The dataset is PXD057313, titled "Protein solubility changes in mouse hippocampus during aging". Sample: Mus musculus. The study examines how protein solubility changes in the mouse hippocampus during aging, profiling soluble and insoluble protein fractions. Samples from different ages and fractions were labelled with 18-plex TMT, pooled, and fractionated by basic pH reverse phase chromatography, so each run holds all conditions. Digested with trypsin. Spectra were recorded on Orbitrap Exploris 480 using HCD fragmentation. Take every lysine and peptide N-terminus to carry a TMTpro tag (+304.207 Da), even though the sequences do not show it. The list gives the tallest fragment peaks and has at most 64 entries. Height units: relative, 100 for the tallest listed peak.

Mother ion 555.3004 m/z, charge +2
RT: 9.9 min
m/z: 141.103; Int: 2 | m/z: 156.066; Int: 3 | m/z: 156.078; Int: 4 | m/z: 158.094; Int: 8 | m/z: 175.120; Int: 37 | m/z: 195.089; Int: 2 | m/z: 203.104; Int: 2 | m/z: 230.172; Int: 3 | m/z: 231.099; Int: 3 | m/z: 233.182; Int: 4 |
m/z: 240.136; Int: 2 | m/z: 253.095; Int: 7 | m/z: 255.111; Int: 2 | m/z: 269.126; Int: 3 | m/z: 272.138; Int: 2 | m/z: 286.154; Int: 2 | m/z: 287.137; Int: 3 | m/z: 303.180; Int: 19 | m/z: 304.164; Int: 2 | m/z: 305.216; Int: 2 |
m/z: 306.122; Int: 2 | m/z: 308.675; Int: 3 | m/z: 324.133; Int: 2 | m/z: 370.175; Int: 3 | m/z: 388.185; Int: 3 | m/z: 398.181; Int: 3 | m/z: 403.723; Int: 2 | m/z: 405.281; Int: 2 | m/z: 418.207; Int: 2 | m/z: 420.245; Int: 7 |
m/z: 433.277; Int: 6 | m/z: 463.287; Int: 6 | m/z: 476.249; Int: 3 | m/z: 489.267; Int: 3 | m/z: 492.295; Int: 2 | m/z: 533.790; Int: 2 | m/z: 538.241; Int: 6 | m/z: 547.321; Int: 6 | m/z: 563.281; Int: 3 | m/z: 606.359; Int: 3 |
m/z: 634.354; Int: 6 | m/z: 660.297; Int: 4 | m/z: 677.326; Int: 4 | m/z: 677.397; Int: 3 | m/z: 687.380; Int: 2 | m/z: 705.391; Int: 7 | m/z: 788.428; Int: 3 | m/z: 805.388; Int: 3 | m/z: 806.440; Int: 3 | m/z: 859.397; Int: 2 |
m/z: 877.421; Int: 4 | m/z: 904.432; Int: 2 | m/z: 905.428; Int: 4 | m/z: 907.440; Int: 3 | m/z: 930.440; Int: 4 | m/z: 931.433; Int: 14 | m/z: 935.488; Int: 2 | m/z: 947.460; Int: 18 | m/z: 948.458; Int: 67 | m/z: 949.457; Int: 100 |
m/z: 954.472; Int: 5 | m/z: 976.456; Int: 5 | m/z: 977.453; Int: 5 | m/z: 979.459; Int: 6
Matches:
1) QNSATER, 0.99
Formula: C38[13C]7H77N13[15N]2O17
Intensity explained: 25%
Bonds covered: 6 of 6
Source protein: Disks large-associated protein 2 (Dlgap2, Q8BJ42)
Position in protein: 1038-1044
Species: Mus musculus
Precursor neutral mass: 1108.586 Da
Order taken from the database: none
Assigned peaks: y1 (175.120) | y2 (304.164) | y4 (476.249) | y5 (563.281) | y6 (677.326) | b1 (433.277) | b2 (547.321) | b3 (634.354) | b4 (705.391) | b5 (806.440) | b6 (935.488) | y1-NH3 (158.094) | y2-H2O (286.154) | y2-NH3 (287.137) | y3-NH3 (388.185) | y6-NH3 (660.297) | b4-H2O (687.380) | b5-H2O (788.428) | a1 (405.281) | a3 (606.359) | a4 (677.397) | whole tag (305.216)